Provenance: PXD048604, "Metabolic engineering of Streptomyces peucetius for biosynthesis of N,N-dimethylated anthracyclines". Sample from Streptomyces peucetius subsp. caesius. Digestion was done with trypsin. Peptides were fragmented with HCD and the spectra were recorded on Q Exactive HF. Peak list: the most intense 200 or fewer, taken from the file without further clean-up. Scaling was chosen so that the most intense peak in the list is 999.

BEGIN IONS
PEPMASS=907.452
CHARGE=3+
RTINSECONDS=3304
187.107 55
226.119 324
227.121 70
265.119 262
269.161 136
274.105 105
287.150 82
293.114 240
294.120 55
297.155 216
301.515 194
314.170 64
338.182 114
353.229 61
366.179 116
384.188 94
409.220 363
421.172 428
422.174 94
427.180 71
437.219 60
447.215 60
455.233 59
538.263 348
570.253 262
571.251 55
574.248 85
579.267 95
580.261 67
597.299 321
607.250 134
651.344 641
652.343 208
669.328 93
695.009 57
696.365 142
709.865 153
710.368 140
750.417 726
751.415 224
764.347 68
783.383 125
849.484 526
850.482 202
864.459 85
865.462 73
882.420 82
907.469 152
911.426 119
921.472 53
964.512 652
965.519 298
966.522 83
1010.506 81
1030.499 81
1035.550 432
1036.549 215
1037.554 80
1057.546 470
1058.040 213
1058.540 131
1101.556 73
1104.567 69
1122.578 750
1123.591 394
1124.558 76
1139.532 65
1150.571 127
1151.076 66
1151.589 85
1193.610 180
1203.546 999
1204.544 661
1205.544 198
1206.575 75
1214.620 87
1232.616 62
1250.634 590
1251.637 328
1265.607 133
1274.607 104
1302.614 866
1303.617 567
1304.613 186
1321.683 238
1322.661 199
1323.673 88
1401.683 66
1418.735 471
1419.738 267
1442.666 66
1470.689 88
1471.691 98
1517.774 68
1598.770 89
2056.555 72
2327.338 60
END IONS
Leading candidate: YEQWPVREDVPAGASADVVLEAYR [firm, 99%]
Modifications: none
Elemental formula: C122H182N32O39
Calculated mass: 2719.3242 Da
Cleavages seen: 17 of 23
Measured neutral mass: 2719.334 Da
Order not shown by the fragments: Y1-E2, P5-D9, Y23-R24
What each peak is:
* 226.119 = internal PAG
* 227.121 = internal PAG+i
* 265.119 = a2
* 274.105 = internal SAD
* 293.114 = b2
* 294.120 = b2+i
* 297.155 = internal PAGA
* 314.170 = internal DVV
* 338.182 = y2
* 353.229 = internal PVR
* 384.188 = internal PAGAS
* 409.220 = y3
* 421.172 = b3
* 422.174 = b3+i
* 538.263 = y4
* 597.299 = internal PVRED
* 607.250 = b4
* 651.344 = y5
* 652.343 = y5+i
* 696.365 = internal PVREDV
* 709.865 = y14^2
* 710.368 = y14^2+i
* 750.417 = y6
* 751.415 = y6+i
* 849.484 = y7
* 850.482 = y7+i
* 964.512 = y8
* 965.519 = y8+i
* 966.522 = y8+2i
* 1035.550 = y9
* 1036.549 = y9+i
* 1037.554 = y9+2i
* 1057.546 = y20^2
* 1058.040 = y20^2+i
* 1058.540 = y20^2+2i
* 1104.567 = y10-18
* 1122.578 = y10
* 1123.591 = y10+i
* 1150.571 = y21^2
* 1151.076 = y21^2+i
* 1193.610 = y11
* 1203.546 = b9
* 1204.544 = b9+i
* 1205.544 = b9+2i
* 1214.620 = y22^2
* 1232.616 = y12-18
* 1250.634 = y12
* 1251.637 = y12+i
* 1302.614 = b10
* 1303.617 = b10+i
* 1304.613 = b10+2i
* 1321.683 = y13
* 1401.683 = y14-17
* 1418.735 = y14
* 1419.738 = y14+i
* 1470.689 = b12
* 1471.691 = b12+i
* 1517.774 = y15
* 1598.770 = b14